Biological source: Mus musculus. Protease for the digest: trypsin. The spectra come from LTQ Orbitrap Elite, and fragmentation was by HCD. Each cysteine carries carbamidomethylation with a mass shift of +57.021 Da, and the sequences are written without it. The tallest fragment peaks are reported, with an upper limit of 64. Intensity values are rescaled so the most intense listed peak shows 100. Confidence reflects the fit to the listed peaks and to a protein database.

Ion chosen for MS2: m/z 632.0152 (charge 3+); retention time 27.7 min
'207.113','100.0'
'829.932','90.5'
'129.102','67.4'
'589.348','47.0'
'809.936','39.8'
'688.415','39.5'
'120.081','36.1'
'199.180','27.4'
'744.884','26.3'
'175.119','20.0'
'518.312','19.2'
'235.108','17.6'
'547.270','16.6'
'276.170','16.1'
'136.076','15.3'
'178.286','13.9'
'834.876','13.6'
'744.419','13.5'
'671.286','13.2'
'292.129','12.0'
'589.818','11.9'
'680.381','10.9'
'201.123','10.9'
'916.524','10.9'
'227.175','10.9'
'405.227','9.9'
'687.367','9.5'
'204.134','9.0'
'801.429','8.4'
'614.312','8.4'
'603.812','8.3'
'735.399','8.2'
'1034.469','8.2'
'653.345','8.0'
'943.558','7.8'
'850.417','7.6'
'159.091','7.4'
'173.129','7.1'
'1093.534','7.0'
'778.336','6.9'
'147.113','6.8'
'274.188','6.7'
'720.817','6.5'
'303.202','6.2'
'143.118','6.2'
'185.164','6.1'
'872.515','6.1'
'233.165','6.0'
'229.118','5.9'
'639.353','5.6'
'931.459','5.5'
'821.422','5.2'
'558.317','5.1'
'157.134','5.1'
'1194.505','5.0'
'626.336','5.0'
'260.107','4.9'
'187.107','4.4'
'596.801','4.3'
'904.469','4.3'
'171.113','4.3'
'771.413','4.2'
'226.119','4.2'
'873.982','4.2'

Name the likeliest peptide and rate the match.
1. FKMQSLDKDIVALMVR [99%]

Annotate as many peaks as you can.
- 175.12: y1
- 274.19: y2
- 405.23: y3
- 518.31: y4
- 589.35: y5
- 688.42: y6
- 916.52: y8
- 680.38: y12^2
- 744.42: y13^2
- 809.94: y14^2
- 873.98: y15^2
- 276.17: b2
- 850.42: b7
- 1093.53: b9
- 547.27: b9^2
- 603.81: b10^2
- 653.35: b11^2
- 801.43: y14-17^2
- 626.34: prec-17^3
- 120.08: imm. F
Likely co-fragmented peptide: SFGLDDDSLAKLAEQVGK (3+, m/z 631.66): y1 147.11, y2 204.13, b2 235.11, b3 292.13, y3 303.20, y8 872.52, y9 943.56